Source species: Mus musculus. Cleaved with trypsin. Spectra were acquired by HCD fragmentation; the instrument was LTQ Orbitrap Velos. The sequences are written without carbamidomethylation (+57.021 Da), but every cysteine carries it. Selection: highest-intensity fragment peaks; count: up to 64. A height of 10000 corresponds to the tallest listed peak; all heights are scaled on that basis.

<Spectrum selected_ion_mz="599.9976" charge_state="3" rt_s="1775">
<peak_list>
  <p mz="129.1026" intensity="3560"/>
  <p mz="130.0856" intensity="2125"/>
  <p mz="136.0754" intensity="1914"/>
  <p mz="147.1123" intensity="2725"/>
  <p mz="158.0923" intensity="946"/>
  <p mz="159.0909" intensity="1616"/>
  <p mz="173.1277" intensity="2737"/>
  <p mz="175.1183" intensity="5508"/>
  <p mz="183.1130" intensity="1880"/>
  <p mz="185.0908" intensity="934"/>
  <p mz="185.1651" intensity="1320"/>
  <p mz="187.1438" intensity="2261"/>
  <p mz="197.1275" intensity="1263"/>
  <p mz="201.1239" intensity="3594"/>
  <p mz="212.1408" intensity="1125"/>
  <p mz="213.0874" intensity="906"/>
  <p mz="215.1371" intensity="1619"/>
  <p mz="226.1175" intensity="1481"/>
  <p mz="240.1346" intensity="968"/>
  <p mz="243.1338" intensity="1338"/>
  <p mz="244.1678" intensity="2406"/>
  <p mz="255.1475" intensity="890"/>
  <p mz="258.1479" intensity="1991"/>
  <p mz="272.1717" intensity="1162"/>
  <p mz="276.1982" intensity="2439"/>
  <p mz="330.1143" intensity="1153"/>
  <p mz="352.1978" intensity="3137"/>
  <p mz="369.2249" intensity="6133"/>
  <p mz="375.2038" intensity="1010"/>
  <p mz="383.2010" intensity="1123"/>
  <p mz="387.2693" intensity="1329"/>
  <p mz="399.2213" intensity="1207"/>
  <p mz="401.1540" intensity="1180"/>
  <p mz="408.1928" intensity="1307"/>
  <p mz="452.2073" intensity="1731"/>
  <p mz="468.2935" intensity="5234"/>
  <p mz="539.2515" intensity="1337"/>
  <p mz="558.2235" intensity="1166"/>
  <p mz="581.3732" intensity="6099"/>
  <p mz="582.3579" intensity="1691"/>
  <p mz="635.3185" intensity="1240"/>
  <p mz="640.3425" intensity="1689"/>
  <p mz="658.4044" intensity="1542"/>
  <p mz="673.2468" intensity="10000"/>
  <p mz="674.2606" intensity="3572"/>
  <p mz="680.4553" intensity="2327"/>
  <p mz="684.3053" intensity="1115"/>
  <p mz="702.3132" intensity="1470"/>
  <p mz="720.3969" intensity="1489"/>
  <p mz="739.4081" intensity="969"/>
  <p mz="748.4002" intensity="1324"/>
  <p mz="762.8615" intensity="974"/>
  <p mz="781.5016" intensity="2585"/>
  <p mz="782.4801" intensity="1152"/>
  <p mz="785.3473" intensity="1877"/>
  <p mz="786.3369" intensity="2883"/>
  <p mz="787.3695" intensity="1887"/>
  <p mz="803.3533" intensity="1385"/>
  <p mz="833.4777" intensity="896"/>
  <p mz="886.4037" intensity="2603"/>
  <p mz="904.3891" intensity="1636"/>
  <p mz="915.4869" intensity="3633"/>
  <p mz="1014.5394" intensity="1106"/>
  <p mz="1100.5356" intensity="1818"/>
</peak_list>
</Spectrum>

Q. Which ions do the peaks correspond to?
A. y1+ at 175.1183 | y2+ at 272.1717 | y3+ at 369.2249 | y4+ at 468.2935 | y5+ at 581.3732 | y6+ at 680.4553 | y7+ at 781.5016 | b4+ at 452.2073 | b5+ at 539.2515 | b6+ at 702.3132 | b7+ at 803.3533 | b8+ at 904.3891 | y1-NH3+ at 158.0923 | y2-NH3+ at 255.1475 | y3-NH3+ at 352.1978 | b6-H2O+ at 684.3053 | b7-H2O+ at 785.3473 | b7-NH3+ at 786.3369 | b8-H2O+ at 886.4037 | b10-H2O+ at 1100.5356 | imm(Y) at 136.0754

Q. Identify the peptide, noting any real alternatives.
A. PPQESYTTITVLVPPR, almost certain, 99%

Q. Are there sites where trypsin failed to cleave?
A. The peptide contains none.

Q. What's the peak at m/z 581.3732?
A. m/z 581.3732 is y5+: the last 5 residues (LVPPR), charge 1+.